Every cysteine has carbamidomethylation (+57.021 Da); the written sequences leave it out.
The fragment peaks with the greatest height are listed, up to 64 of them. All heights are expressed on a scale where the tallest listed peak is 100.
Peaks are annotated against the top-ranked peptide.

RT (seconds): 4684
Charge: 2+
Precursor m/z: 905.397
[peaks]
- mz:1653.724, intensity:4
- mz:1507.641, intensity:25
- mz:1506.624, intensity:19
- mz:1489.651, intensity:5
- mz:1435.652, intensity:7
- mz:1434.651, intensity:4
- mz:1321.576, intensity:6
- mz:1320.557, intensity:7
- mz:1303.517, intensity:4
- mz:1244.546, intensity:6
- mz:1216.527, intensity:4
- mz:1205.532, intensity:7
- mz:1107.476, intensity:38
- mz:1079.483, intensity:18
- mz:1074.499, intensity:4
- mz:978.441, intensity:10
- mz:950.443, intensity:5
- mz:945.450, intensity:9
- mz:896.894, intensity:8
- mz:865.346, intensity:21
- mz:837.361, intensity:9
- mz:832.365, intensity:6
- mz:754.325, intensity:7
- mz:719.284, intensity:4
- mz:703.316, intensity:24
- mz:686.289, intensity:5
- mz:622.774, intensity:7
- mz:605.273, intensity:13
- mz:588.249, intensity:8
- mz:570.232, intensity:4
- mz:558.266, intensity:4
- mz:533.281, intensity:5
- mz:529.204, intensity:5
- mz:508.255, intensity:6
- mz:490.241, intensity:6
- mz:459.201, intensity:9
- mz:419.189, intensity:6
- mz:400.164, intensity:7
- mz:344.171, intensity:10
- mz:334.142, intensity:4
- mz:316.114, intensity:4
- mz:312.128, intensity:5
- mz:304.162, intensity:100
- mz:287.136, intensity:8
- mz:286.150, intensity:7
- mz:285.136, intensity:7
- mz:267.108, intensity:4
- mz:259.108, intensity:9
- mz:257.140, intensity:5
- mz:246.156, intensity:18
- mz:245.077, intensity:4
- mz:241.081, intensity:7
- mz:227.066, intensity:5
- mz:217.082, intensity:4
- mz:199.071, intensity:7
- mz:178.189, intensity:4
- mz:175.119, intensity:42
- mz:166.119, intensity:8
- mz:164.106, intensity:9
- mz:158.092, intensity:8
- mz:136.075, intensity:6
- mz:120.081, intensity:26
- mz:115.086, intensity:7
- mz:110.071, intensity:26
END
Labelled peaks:
mz,ion
110.07,immonium H
120.08,immonium F
158.09,y1-NH3
175.12,y1
217.08,internal DE-CO
227.07,internal DE-H2O
245.08,internal DE
257.14,internal HF-CO
259.11,b2-H2O
267.11,internal EH
285.14,internal HF
286.15,y2-H2O
287.14,y2-NH3
304.16,y2
334.14,b3
400.16,internal HFD
419.19,y3
490.24,b4
529.20,internal EHFD
588.25,b5-NH3
605.27,b5
622.77,b10++
686.29,y5-NH3
703.32,y5
719.28,b6-NH3
832.37,y6
837.36,a7
865.35,b7
896.89,parent-NH3++
945.45,y7
950.44,a8
978.44,b8
1074.50,y8
1079.48,a9
1107.48,b9
1205.53,y9
1244.55,b10
1303.52,y10-NH3
1320.56,y10
1506.62,b12
Best hit: (+42.01)-SFGRDMELEHFDER [99%]
Modified residues: acetylation on the N-terminus | Chemical formula: C77H112N22O27S | Theoretical neutral mass: 1808.7788 Da | Bond coverage: 11 of 13 | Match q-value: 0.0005 | Measured neutral mass: 1808.779 Da

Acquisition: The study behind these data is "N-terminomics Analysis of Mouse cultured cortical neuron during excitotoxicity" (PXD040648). The sample was obtained from Mus musculus. Protease used: trypsin. Which instrument and fragmentation? LTQ Orbitrap and HCD.